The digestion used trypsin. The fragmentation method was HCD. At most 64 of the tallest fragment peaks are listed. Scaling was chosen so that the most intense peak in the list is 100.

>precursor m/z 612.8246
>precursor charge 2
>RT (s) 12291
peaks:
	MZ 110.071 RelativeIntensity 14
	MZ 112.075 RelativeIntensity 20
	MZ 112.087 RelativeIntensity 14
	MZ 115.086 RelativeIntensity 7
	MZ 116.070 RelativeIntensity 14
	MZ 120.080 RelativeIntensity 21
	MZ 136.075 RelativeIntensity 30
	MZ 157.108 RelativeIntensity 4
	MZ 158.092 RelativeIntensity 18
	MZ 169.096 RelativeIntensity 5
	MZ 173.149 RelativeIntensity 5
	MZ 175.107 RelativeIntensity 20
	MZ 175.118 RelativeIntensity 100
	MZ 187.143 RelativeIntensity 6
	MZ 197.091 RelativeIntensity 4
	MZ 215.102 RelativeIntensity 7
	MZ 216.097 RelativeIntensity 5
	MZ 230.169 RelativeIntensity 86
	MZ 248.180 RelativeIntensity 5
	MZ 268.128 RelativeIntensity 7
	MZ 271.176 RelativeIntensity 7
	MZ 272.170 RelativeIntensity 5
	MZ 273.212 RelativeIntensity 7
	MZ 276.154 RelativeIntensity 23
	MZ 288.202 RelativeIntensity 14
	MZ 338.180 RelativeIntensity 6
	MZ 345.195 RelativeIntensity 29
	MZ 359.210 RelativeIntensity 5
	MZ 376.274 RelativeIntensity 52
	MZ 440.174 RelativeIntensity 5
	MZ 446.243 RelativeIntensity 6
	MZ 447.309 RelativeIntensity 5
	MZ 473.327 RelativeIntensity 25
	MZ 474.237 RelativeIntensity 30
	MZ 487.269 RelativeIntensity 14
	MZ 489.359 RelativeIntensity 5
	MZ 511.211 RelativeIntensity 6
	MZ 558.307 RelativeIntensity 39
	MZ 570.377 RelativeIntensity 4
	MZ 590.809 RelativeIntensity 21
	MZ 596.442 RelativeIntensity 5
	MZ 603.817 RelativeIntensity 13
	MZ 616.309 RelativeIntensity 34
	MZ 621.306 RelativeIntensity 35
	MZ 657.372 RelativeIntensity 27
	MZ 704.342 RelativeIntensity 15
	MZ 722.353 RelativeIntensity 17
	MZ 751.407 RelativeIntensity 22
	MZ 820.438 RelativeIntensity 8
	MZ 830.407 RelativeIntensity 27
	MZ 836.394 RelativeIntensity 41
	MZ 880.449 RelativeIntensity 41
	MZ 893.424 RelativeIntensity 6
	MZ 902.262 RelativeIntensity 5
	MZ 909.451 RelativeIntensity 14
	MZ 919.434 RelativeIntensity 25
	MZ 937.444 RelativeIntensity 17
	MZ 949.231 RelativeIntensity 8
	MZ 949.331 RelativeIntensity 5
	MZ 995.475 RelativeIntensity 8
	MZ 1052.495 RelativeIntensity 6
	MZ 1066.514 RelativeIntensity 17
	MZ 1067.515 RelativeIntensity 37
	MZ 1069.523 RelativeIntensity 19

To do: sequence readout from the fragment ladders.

For precursor m/z 612.8246 and charge 2+: neutral mass 1223.635 Da.

y series read C-terminus first; origin at water plus a proton (19.018):
y1 175.118: +156.100 = R
y2 288.202: +113.084 = L/I
y? 751.407: +463.205 = an unresolved gap
y? 880.449: +129.042 = E
Subtracting the last y ion from MH+: 344.19 = D with the terminal +229.16

b fragments, read from the N-terminus, starting with one proton (1.007):
b1 345.195: +344.188 = D with the terminal +229.16
b2 474.237: +129.042 = E
b3 621.306: +147.069 = F
b4 722.353: +101.047 = T
b5 836.394: +114.041 = N
b6 937.444: +101.050 = T
MH+ minus water minus the last b ion: 269.19 = a gap (could be L/I + R, in either order)

Peptide match (+229.16)-DEFTNTIR; calc. mass 1223.635 Da. The steps do not tell L from I, so the letters chosen there are not shown by the ladders.

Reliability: 99%
Ions assigned:
112.087: immonium R-NH3
120.080: immonium F
157.108: y1-H2O
158.092: y1-NH3
175.118: y1
230.169: intact tag
271.176: y2-NH3
288.202: y2
345.195: b1
446.243: a2
474.237: b2
603.817: p-H2O++
621.306: b3
704.342: b4-H2O
722.353: b4
751.407: y6
836.394: b5
880.449: y7
909.451: a6
919.434: b6-H2O
937.444: b6